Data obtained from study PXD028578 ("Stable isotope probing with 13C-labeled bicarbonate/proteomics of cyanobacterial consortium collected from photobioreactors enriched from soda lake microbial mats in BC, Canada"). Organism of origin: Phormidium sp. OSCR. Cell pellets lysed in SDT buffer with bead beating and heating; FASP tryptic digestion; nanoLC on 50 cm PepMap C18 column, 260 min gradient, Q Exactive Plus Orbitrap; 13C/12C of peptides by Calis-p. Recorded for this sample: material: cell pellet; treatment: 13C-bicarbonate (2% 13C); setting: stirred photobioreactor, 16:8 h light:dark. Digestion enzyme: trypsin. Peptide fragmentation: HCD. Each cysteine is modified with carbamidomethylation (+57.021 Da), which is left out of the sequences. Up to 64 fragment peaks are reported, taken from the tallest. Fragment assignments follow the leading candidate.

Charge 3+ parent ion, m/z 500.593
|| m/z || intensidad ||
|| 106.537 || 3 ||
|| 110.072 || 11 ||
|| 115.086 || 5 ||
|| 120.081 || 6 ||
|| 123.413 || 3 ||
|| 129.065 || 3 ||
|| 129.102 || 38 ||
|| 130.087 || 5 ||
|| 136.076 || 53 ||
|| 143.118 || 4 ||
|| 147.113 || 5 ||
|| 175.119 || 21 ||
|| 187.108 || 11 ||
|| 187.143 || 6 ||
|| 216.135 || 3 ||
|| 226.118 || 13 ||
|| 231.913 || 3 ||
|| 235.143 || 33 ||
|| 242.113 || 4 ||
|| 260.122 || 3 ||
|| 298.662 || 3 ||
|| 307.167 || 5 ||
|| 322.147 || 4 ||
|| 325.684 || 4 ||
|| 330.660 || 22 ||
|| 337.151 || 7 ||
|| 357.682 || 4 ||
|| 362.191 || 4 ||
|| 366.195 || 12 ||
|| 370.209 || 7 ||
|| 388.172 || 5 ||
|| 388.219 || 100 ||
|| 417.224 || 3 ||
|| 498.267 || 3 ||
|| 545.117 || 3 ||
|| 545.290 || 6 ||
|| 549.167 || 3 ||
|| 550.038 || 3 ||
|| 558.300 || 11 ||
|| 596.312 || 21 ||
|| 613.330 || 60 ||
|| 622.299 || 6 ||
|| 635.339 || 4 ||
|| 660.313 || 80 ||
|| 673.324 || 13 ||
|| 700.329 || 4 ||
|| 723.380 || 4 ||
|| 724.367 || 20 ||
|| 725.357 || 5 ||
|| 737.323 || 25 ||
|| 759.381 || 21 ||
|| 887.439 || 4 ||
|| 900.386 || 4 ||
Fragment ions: 147.113: y1 +K, 388.219: y4 +PGS, 613.330: y6 +PQ, 307.167: y6++, 417.224: b3 +M(+15.99)RL, 545.290: b4 +Q, 660.313: b5 +D, 330.660: b5++, 759.381: b6 +V, 887.439: b7 +Q, 129.102: y1-H2O, 130.087: y1-NH3, 216.135: y2-H2O, 370.209: y4-H2O, 498.267: y5-H2O, 723.380: y7-H2O, 724.367: y7-NH3, 362.191: y7-H2O++, 596.312: b5-CH4SO, 322.147: b5-NH3++, 226.118: internal-QP, 242.113: internal-PGS
Interpretation: M(+15.99)RLQDVQPQPGSK, confident
Modifications: oxidation on M1
Calculated mass: 1498.7562 Da
Matched intensity: 61%
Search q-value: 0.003
Observed mass: 1498.757 Da
Order not shown by the fragments: M1-L3, P8-Q9, P10-S12